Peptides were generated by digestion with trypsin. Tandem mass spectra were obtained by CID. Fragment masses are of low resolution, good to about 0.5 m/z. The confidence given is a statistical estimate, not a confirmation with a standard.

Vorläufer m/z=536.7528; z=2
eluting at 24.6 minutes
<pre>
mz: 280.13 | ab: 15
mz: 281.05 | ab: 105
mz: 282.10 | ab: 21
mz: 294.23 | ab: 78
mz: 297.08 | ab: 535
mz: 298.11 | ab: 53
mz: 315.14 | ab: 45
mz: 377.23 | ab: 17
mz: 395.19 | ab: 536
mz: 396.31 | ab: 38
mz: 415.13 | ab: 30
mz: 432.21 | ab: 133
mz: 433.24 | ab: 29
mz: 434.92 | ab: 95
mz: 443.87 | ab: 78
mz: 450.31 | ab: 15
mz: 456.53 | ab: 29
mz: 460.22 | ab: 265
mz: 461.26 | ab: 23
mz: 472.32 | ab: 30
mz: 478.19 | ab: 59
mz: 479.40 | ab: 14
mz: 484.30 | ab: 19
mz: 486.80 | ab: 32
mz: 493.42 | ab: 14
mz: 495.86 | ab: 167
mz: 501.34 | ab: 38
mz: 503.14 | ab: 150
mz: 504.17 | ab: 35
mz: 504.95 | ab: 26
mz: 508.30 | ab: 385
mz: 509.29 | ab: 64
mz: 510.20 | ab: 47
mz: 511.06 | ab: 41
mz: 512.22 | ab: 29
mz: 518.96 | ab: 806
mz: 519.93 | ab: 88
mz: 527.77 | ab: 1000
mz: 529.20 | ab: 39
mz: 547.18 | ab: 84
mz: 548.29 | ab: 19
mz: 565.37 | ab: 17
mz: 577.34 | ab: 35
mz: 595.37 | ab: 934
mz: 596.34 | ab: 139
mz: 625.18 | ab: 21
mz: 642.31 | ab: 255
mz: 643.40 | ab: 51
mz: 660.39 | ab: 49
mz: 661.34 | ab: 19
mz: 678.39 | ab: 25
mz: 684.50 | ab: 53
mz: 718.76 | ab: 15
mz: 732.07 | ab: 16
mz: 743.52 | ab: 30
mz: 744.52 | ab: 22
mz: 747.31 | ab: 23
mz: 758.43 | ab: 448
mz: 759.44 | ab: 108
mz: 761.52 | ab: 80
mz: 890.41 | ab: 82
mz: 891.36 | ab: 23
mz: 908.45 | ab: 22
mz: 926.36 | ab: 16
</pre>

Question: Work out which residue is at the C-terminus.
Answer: Lysine [K].

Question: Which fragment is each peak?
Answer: 294.23 y2+, 297.08 b3-H2O+, 315.14 b3+, 395.19 y3+, 396.31 y3+ iso1, 434.92 y7-H2O++, 443.87 y7++, 460.22 b4-H2O+, 472.32 y8++, 478.19 b4+, 508.30 y4+, 509.29 y4+ iso1, 527.77 p-H2O++, 547.18 b5-H2O+, 577.34 y5-H2O+, 595.37 y5+, 596.34 y5+ iso1, 660.39 b6-H2O+, 678.39 b6+, 758.43 y6+, 759.44 y6+ iso1, 908.45 b8-H2O+

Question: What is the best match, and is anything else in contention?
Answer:
#1 EGQYSITM[Oxidation]K	99%

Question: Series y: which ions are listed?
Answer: y2, y3, y4, y5, y6, y7 and y8.

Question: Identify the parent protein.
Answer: Phosphoglucomutase (SAMN02745229_04039, A0A1M6G7G0, Butyrivibrio fibrisolvens), residues 462 to 470.

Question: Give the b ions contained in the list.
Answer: b3, b4 and b6.

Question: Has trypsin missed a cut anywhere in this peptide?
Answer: None were missed.